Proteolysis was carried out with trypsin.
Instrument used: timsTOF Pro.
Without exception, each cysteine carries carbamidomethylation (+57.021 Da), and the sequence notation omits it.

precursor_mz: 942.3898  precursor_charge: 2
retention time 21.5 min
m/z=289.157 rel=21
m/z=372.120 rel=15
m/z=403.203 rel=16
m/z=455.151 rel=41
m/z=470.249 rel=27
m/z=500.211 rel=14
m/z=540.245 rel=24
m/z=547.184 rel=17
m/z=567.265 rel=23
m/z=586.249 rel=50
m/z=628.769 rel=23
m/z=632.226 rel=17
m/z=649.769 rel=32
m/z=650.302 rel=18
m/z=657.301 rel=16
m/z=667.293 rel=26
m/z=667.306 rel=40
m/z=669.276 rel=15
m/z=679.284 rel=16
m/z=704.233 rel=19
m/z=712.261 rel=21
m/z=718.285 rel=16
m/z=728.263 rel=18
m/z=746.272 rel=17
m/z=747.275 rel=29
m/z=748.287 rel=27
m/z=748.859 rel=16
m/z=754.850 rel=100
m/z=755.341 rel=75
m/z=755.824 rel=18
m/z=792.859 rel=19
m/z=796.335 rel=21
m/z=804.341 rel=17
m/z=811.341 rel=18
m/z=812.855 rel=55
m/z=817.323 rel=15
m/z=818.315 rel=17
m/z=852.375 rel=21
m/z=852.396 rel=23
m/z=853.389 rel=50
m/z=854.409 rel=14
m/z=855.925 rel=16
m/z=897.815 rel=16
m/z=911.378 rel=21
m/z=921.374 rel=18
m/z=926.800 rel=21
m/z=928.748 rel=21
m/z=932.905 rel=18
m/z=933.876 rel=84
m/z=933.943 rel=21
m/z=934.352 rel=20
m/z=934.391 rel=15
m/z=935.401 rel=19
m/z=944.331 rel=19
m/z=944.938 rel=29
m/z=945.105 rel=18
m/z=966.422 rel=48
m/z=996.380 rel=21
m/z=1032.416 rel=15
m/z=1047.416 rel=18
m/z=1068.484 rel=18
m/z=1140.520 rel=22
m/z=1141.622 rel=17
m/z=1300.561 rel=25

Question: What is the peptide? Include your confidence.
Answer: EMDPICATNGQTYNNR
Match confidence: almost certain

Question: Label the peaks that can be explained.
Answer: y2 289.157 | y3 403.203 | b4-H2O 455.151 | b5 586.249 | y11++ 649.769 | y5-NH3 650.302 | PICATN internal 657.301 | y5 667.306 | a6 718.285 | b6-H2O 728.263 | b6 746.272 | y13++ 754.850 | b7 817.323 | y7 852.396 | precursor-NH3++ 933.876 | y8 966.422 | b9 1032.416

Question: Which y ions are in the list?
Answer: y2, y3, y5, y7, y8, y11 and y13.